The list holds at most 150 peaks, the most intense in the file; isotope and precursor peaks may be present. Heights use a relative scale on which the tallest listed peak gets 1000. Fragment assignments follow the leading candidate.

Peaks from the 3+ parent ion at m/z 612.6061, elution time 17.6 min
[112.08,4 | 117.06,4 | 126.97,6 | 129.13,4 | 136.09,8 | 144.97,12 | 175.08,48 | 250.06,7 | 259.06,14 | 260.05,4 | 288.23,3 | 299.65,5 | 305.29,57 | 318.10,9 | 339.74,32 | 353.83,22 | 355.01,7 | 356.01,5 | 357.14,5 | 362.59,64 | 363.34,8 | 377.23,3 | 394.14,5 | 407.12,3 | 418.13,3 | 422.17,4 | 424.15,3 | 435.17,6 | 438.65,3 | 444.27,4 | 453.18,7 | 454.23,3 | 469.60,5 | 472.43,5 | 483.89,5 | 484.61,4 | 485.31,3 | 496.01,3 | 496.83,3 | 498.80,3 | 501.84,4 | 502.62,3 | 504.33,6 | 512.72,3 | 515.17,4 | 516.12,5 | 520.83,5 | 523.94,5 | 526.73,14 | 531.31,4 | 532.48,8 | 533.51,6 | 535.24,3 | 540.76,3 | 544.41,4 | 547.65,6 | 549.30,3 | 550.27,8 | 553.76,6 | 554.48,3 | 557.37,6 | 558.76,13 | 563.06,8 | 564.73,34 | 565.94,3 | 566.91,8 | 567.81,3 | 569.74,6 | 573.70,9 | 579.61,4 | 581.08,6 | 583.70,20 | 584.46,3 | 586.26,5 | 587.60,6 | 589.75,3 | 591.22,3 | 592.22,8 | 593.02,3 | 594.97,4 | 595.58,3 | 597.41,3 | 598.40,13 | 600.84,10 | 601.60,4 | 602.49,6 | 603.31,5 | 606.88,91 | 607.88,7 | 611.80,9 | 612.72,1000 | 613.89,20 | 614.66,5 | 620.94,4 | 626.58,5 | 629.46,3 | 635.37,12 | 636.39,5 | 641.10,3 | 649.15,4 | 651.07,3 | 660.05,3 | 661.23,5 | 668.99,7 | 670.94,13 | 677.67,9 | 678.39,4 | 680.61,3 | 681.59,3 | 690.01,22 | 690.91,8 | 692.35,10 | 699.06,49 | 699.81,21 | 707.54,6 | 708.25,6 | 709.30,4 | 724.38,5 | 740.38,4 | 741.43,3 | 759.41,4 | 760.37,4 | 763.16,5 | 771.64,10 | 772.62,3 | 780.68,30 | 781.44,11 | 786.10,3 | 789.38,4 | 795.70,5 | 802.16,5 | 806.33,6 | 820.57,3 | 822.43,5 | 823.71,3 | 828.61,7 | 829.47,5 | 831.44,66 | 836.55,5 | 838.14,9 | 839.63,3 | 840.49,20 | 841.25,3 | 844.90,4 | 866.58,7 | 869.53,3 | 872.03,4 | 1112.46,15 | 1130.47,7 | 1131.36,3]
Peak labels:
175.08 → y1 +R
453.18 → y3 +YD
305.29 → y4(2+) +R
724.38 → y5 +N(deam)
362.59 → y5(2+)
526.73 → y13(3+)
564.73 → y14(3+) +N
583.70 → y15(3+) +G
144.97 → b2 +SG
259.06 → b3 +N
422.17 → b4 +Y
550.27 → b6 +GA
1112.46 → b11
692.35 → b13(2+) +N(deam)R
831.44 → b15(2+) +YD
592.22 → y4-17
606.88 → precursor-18(3+)
136.09 → immonium Y
454.23 → y3 iso1
Leading candidate: SGNYGAYRGGEN(deam)RYDR
Confidence: 98%
Mods: deamidation on N12
Molecular formula: C76H110N26O28
Monoisotopic mass: 1834.7983 Da
Precursor mass error: -1.0 ppm
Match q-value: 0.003
Measured neutral mass: 1834.796 Da
Residues whose order the peaks leave open: G5-A6, Y7-E11, Y14-D15

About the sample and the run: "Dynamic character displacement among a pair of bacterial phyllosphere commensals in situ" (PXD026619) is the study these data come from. Species in the dataset: Rhizobium sp. Leaf68 and Sphingomonas sp. Leaf257. Enzyme used for proteolysis: trypsin. Instrument and fragmentation method: Orbitrap Fusion, HCD. Fragment masses are of low resolution, good to about 0.5 m/z.